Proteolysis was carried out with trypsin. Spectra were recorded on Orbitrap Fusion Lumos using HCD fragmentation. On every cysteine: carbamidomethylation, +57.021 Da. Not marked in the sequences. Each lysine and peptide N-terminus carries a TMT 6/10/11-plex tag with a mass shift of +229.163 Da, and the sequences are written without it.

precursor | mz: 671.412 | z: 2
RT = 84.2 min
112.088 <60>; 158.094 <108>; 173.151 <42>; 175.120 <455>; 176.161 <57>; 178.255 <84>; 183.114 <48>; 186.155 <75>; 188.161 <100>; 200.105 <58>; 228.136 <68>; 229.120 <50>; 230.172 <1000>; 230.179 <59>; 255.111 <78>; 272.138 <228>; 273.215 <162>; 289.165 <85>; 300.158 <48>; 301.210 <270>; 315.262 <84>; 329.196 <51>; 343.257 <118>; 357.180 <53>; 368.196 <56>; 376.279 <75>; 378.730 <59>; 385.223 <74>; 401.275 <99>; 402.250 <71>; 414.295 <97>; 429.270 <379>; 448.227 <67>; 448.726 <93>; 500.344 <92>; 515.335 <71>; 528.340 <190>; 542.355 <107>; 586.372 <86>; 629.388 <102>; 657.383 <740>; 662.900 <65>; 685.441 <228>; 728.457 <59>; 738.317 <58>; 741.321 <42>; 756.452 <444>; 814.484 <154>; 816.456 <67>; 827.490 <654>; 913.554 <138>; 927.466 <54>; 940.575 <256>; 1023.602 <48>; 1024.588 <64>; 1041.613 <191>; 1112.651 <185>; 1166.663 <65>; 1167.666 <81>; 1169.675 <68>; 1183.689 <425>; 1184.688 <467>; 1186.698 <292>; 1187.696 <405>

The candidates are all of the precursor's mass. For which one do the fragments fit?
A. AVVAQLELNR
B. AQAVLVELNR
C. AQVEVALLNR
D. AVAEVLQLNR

Final answer: C, AQVEVALLNR. b and y ions matched: 6 for A, 8 for B, 16 for C and 6 for D.

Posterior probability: 0.99
Annotation: 112.088 -> imm(R-NH3), 158.094 -> y1-NH3, 175.120 -> y1, 228.136 -> int(QV), 229.120 -> int(VE), 230.172 -> tag ion, 272.138 -> y2-NH3, 273.215 -> a1, 289.165 -> y2, 300.158 -> int(EVA), 301.210 -> b1, 357.180 -> int(QVE), 385.223 -> y3-NH3, 401.275 -> a2, 402.250 -> y3, 429.270 -> b2, 500.344 -> a3, 515.335 -> y4, 528.340 -> b3, 586.372 -> y5, 629.388 -> a4, 657.383 -> b4, 662.900 -> precursor-NH3++, 685.441 -> y6, 728.457 -> a5, 756.452 -> b5, 814.484 -> y7, 827.490 -> b6, 913.554 -> y8, 940.575 -> b7, 1023.602 -> y9-H2O, 1024.588 -> y9-NH3, 1041.613 -> y9